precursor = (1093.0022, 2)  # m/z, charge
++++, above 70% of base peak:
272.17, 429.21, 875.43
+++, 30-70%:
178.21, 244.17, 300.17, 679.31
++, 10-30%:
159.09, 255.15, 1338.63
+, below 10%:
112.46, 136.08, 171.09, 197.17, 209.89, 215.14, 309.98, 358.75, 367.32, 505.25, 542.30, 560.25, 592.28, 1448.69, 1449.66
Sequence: WIEIMSSTNTM[+15.9949]PVSSC[+57.0215]TPK
Chance of being right: 90%
Competing matches: WIEIM[+15.9949]SSTNTMPVSSC[+57.0215]TPK (10%)
Theoretical neutral mass: 2183.9901 Da
Matched intensity: 77%
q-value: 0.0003
Measured neutral mass: 2183.990 Da
Ions assigned for the leading candidate: 159.09 = imm. W | 244.17 = y2 | 272.17 = a2 | 300.17 = b2 | 429.21 = b3 | 505.25 = y4 | 542.30 = b4 | 592.28 = y5 | 679.31 = y6 | 875.43 = y8 | 1338.63 = y12 | 1448.69 = y14-CH4SO

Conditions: Experimental condition: run type: standard; material: synthetic tryptic peptide pool. Instrument used: Orbitrap Fusion ETD. Fragmentation used: HCD. Material: synthetic peptides.